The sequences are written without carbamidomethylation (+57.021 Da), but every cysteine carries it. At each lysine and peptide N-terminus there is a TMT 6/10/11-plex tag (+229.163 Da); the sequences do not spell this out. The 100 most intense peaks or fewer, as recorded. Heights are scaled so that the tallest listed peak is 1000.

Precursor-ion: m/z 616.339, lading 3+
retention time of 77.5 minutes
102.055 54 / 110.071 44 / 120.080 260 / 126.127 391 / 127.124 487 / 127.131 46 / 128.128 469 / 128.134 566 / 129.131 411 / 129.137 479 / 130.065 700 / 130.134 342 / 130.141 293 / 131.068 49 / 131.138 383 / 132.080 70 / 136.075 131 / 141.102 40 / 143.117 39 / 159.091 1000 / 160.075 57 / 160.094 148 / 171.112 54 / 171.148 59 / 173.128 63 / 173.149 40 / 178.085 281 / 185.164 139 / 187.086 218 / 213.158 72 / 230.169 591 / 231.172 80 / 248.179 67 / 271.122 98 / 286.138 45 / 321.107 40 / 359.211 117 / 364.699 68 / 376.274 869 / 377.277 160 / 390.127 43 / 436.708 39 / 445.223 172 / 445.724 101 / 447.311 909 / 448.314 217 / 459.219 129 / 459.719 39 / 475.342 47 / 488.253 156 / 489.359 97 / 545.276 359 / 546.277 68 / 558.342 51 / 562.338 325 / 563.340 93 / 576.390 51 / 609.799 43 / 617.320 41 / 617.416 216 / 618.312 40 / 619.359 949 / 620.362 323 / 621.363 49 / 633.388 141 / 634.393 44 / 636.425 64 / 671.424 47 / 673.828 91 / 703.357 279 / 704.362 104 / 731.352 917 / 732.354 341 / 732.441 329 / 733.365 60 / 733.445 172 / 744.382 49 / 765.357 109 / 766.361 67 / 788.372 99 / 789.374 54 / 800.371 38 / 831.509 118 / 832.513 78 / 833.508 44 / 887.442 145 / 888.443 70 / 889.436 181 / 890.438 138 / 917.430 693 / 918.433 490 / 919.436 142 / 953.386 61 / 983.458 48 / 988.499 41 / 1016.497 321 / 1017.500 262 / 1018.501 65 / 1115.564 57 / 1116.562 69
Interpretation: EEGWWVVIGDAK (very strong)
Modified residues: only the fixed ones
Calculated monoisotopic mass: 1846.0031 Da
Explained intensity: 77%
Source protein: U5 small nuclear ribonucleoprotein 200 kDa helicase (Snrnp200, Q6P4T2)
Position in protein: 2061-2072
Species: Mus musculus
Observed mass: 1845.995 Da
Order not fixed by the main ion series: none
Fragment matches: W immonium (159.091), y4 (619.359), b4 (731.352), y2 (447.311), y1 (376.274), b5 (917.430), intact tag (230.169), tag reporter (128.134), b5 iso1 (918.433), tag reporter (127.124), tag reporter (129.137), tag reporter (128.128), tag reporter (129.131), tag reporter (126.127), tag reporter (131.138), b3 (545.276), tag reporter (130.134), b4 iso1 (732.354), y5 (732.441), y3 (562.338), y4 iso1 (620.362), b6 (1016.497), tag reporter (130.141), a4 (703.357), b6 iso1 (1017.500), y2 iso1 (448.314), a5 (889.436), y5 iso1 (733.445), y1 iso1 (377.277), b2 (488.253), W immonium iso1 (160.094), b5 iso2 (919.436), internal-VI-CO (185.164), a5 iso1 (890.438), y6 (831.509), b1 (359.211), a4 iso1 (704.362), y3 iso1 (563.340), intact tag iso1 (231.172), y6 iso1 (832.513), internal-VI (213.158), b7 iso1 (1116.562), b3 iso1 (546.277), b6 iso2 (1018.501), b7 (1115.564), internal-IG (171.112), E immonium (102.055), y4 iso2 (621.363), tag reporter (127.131), internal-IGD (286.138), a6 (988.499), internal-IG-CO (143.117)

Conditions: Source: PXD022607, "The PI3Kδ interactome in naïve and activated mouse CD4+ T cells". The biological source of the sample is Mus musculus. Sample details: material: CD4+ T cell blasts; extract: streptavidin affinity purification; mixed: p110δ-AviTag vs control pull-down, unstimulated vs TCR-stimulated. The digestion used trypsin. Tandem mass spectra were obtained on Q Exactive Plus by means of HCD fragmentation.